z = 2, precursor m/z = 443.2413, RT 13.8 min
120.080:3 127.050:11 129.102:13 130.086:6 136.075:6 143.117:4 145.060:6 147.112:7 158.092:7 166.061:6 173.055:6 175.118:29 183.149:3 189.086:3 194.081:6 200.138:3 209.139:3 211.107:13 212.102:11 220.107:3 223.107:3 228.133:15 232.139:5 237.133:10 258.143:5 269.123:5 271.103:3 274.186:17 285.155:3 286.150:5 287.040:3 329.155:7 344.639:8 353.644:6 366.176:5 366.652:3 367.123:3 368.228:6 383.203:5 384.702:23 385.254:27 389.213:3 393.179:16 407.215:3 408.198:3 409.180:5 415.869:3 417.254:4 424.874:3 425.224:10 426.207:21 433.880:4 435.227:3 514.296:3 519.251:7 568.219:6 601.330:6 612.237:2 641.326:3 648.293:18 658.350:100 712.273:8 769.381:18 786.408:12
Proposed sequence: VQGSEPIR [0.99]
Modified residues: none; Elemental formula: C37H64N12O13; Theoretical neutral mass: 884.4716 Da; Cleavages seen: 6 of 7; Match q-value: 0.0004; Organism: Mus musculus; Specificity: one end was not made by the enzyme; Stretches of unproven order: P6-I7
Explained peaks: 127.050 = internal GS-H2O, 145.060 = internal GS, 158.092 = y1-NH3, 175.118 = y1, 200.138 = a2, 211.107 = b2-NH3, 228.133 = b2, 285.155 = b3, 368.228 = y3-NH3, 384.702 = y7-H2O++, 385.254 = y3, 514.296 = y4, 601.330 = y5, 641.326 = y6-NH3, 658.350 = y6, 769.381 = y7-NH3, 786.408 = y7

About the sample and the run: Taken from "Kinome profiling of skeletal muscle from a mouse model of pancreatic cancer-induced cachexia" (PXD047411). The sample was sourced from Mus musculus. Conditions of this sample: strain: C57BL/6J; material: quadriceps muscle; extract: multiplexed kinase inhibitor bead enrichment. The protein sample was treated with trypsin for digestion. Mass spectrometer Q Exactive HF, fragmentation HCD.